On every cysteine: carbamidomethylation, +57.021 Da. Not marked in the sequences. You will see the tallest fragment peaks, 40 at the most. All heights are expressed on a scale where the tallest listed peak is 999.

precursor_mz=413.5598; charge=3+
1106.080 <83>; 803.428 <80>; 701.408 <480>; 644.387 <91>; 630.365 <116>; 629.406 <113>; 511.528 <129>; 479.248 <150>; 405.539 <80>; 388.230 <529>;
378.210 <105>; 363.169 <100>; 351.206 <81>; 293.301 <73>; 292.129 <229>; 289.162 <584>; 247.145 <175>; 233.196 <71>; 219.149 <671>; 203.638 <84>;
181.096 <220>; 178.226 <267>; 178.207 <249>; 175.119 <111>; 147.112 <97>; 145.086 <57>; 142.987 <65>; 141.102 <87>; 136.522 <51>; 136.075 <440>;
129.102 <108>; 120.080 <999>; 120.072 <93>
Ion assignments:
- Imm-F, 120.080
- Imm-Y, 136.075
- y3++, 145.086
- y1, 175.119
- a2, 219.149
- b2, 247.145
- y3, 289.162
- YQ internal, 292.129
- y6++, 351.206
- YQA internal, 363.169
- y4, 388.230
- y5, 630.365
- y6, 701.408
Possible identities:
1. FVYQAK(gg)VGGR: 99%
Mods: a diglycine remnant of ubiquitin on K6
Molecular formula: C56H87N17O15
Precursor mass error: +0.7 ppm
Matched intensity: 67%
Bond coverage: 6 of 9
Observed mass: 1237.658 Da

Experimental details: The specimen is from Homo sapiens. Recorded for this sample: strain: HEK293T; material: cells; extract: K-ε-GG ubiquitin remnant peptide enrichment. Digestion of the proteins employed trypsin. Fragmentation was carried out by HCD, with Orbitrap Fusion Lumos as the instrument.